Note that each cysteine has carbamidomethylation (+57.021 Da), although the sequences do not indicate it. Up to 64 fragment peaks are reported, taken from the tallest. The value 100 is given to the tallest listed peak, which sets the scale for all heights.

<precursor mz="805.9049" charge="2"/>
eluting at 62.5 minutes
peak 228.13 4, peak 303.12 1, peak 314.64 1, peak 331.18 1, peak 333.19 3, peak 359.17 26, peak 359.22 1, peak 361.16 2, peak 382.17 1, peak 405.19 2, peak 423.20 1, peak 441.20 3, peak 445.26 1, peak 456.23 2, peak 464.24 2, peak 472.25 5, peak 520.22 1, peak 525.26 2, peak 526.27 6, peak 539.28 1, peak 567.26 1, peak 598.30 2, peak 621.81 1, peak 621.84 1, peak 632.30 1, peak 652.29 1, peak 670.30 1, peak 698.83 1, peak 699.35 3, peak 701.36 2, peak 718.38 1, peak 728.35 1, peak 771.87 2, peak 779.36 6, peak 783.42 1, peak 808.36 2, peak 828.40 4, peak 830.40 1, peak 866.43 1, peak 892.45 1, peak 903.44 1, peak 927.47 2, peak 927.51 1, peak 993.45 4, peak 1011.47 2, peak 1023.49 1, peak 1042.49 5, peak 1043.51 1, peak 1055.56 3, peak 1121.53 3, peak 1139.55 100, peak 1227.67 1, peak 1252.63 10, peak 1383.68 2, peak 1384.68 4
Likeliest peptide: NIMIPDVETAGHWK
ID confidence: 0.99
Explained intensity: 72%
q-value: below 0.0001
Precursor neutral mass: 1609.795 Da
What each peak is: 228.13 [b(2)], 331.18 [a(3)], 333.19 [y(2)], 359.17 [b(3)], 441.20 [int(PDVE)], 464.24 [y(8)^2], 472.25 [b(4)], 598.30 [y(5)], 699.35 [y(6)], 783.42 [b(7)], 828.40 [y(7)], 927.47 [y(8)], 1042.49 [y(9)], 1121.53 [y(10)-18], 1139.55 [y(10)], 1252.63 [y(11)], 1383.68 [y(12)]

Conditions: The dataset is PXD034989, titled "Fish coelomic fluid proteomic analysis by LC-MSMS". Peptides were produced with trypsin as the protease. Analysis was carried out on timsTOF Pro.